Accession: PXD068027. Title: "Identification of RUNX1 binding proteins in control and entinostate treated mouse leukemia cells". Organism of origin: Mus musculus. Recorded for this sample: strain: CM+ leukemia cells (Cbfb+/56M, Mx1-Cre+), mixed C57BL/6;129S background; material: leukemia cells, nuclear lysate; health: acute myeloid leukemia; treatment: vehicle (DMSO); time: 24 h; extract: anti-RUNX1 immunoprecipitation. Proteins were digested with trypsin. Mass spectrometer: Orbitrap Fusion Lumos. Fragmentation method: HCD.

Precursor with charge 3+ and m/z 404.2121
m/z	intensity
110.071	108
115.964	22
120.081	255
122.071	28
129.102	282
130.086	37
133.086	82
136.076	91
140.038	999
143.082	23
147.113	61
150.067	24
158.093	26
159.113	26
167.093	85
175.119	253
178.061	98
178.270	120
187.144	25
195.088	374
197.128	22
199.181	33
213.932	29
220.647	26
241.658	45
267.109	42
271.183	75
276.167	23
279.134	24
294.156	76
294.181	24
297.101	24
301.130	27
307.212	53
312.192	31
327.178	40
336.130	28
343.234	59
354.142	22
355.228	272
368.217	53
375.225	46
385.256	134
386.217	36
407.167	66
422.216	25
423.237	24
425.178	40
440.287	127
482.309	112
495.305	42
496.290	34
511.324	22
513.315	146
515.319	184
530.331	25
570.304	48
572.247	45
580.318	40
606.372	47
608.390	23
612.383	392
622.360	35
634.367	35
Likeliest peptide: EHSAFQAPPVK
Confidence: near certain
Modifications: none
Formula: C55H83N15O16
Backbone bonds with an ion: 8 of 10
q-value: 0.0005
Protein: Translocating chain-associated membrane protein 1 (Tram1, Q91V04)
Location: 325-335
Neutral mass: 1209.614 Da
Order taken from the database: E1-H2, P9-V10
Peak assignments: immonium H = 110.071; immonium F = 120.081; y1-18 = 129.102; y1-17 = 130.086; y1 = 147.113; y4(2+) = 220.647; b2 = 267.109; b3-18 = 336.130; y3 = 343.234; b3 = 354.142; b4-18 = 407.167; b4 = 425.178; y4 = 440.287; y5 = 511.324; b5 = 572.247; y6-17 = 622.360